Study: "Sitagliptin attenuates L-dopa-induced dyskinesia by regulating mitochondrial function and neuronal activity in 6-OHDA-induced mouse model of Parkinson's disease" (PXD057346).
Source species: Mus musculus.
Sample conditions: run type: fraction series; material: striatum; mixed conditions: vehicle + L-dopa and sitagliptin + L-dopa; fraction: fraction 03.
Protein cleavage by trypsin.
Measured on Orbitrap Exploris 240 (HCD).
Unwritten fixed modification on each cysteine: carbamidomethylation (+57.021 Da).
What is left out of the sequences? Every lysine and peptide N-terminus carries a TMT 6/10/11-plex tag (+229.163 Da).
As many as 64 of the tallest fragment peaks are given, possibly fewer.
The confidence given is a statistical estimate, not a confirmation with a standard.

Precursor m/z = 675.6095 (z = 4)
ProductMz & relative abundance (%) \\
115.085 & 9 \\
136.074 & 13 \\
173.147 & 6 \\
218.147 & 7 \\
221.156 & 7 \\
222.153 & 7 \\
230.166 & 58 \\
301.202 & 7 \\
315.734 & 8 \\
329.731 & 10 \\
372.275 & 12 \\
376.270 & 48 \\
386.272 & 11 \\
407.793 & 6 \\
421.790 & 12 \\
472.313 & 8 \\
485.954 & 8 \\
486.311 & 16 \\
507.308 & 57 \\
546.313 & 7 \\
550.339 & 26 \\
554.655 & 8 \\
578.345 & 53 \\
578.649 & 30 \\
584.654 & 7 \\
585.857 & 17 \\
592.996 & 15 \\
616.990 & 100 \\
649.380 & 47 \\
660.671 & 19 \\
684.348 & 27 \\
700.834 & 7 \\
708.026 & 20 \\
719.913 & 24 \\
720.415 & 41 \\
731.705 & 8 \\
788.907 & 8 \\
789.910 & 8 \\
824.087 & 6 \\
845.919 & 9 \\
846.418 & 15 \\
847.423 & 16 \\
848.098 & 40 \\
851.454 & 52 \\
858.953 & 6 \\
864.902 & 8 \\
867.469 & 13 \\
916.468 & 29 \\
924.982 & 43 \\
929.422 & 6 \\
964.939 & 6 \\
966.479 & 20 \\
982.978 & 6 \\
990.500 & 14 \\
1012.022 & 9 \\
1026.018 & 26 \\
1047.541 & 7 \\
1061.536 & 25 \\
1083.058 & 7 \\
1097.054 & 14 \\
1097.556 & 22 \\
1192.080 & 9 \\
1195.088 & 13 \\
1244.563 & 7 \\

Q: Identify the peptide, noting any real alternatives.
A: AKLAEQAERYDDMAAAMK (0.99)

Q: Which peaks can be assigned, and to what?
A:
136.074 → immonium Y
230.166 → intact tag
301.202 → b(1)
329.731 → b(2)++
376.270 → y(1)
386.272 → b(3)++
421.790 → b(4)++
485.954 → b(9)+++
486.311 → b(5)++
507.308 → y(2)
550.339 → b(6)++
578.345 → y(3)
578.649 → b(11)+++
585.857 → b(7)++
616.990 → b(12)+++
649.380 → y(4)
660.671 → b(13)+++
684.348 → b(14)+++
700.834 → y(10)++
708.026 → b(15)+++
719.913 → b(9)-NH3++
720.415 → y(5)
731.705 → b(16)+++
851.454 → y(6)
858.953 → b(11)-NH3++
864.902 → y(13)++
867.469 → b(11)++
916.468 → b(12)-NH3++
924.982 → b(12)++
929.422 → y(14)++
964.939 → y(15)++
966.479 → y(7)
990.500 → b(13)++
1026.018 → b(14)++
1061.536 → b(15)++
1097.054 → b(16)++
1097.556 → b(16)++ M+1
1244.563 → y(9)